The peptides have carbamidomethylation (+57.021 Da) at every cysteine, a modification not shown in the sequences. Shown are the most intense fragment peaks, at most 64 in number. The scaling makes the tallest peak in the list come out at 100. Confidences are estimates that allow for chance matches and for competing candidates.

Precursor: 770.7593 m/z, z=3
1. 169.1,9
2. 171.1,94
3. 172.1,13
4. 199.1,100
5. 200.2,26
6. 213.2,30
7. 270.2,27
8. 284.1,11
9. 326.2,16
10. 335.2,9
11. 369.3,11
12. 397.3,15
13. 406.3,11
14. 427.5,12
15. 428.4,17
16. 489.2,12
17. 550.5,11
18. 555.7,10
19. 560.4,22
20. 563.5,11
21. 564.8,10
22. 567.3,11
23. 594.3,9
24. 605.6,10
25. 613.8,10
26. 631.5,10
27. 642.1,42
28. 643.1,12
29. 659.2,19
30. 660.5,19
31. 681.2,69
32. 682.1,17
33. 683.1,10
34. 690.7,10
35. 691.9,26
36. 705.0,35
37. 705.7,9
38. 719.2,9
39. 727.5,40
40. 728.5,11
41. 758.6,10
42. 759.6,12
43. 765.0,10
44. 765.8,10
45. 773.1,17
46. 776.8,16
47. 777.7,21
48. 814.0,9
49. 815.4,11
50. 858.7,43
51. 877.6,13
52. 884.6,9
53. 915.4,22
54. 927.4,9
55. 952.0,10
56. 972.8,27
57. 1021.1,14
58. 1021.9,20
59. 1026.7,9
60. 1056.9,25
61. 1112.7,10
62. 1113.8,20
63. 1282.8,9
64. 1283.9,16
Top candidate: VVAPDLYVAVGISGAIQ(+0.98)HLAGMK
Posterior probability: 90%
Other candidates: none
Formula: C105H172N26O30S
Theoretical neutral mass: 2309.2453 Da
Mass error: +4.6 ppm
Share of listed intensity explained: 50%
Cleavages seen: 14 of 22
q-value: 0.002
Order not shown by the fragments: G14-L19, G21-K23
Fragment matches: 335.2 [y3 +GMK], 406.3 [y4 +A], 1026.7 [y10], 1113.8 [y11 +S], 613.8 [y12^2 +I], 1283.9 [y13 +G], 691.9 [y14^2 +V], 727.5 [y15^2 +A], 858.7 [y17^2 +YV], 915.4 [y18^2 +L], 972.8 [y19^2 +D], 1021.1 [y20^2 +P], 681.2 [y20^3], 1056.9 [y21^2 +A], 705.0 [y21^3], 199.1 [b2 +VV], 270.2 [b3 +A], 758.6 [b7], 171.1 [a2], 765.0 [precursor-H2O^3]

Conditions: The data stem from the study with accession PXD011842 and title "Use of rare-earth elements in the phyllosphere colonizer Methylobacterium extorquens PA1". Sample species: Methylorubrum extorquens PA1. Conditions of this sample: strain: PA1; material: bacterial cells. The peptides come from proteins digested with trypsin. Mass spectrometer Orbitrap Fusion, fragmentation HCD. Fragment tolerance: 0.5 m/z.